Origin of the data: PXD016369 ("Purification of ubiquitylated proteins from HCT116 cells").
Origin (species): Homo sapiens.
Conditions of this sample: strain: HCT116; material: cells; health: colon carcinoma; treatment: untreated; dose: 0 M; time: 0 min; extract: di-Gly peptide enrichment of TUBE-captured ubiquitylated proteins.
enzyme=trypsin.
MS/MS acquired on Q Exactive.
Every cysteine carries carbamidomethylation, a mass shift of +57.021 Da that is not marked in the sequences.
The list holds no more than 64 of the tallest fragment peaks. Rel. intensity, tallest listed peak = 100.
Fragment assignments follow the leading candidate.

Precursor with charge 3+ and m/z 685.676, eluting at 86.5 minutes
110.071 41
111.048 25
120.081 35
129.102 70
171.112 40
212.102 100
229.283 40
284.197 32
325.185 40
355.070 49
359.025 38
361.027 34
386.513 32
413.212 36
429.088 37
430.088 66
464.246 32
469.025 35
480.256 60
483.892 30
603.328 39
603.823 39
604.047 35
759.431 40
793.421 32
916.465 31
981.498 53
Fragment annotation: 480.256: y(4); 981.498: y(8); 171.112: b(2); 120.081: imm F; 793.421: y(6); 284.197: b(3)
Putative peptide: IGIFGQDEDVTSK(gg)AFTGR
Chance of being right: 0.90
Chemical formula: C89H139N25O31; Protein: Sarcoplasmic/endoplasmic reticulum calcium ATPase 2 (ATP2A2, P16615); Protein positions: 638-655; Protein's organism: Homo sapiens; Precursor neutral mass: 2054.006 Da; Residues whose order the peaks leave open: I1-G2, F4-V10, T11-S12, K13-A14, F15-R18